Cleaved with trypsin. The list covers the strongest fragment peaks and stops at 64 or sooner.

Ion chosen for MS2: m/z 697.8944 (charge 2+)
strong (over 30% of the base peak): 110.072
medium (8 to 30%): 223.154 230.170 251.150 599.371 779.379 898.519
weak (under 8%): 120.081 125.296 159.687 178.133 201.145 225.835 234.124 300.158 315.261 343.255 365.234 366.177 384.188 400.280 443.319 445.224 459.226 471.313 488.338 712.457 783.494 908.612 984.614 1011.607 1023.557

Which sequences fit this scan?
(tmt)-LGAQLADLHLD
Assignment confidence: firm

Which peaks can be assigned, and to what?
384.19 -> y3, 343.26 -> b1, 400.28 -> b2, 471.31 -> b3, 599.37 -> b4, 712.46 -> b5, 783.49 -> b6, 898.52 -> b7, 1011.61 -> b8, 366.18 -> y3-H2O, 315.26 -> a1, 443.32 -> a3, 223.15 -> int. LH-CO, 251.15 -> int. LH, 300.16 -> int. LAD, 110.07 -> immonium H, 230.17 -> intact tag

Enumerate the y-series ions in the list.
y3.

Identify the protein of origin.
Ketosamine-3-kinase (FN3KRP, Q9HA64), residues 103 to 113.

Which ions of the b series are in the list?
b1, b2, b3, b4, b5, b6, b7 and b8.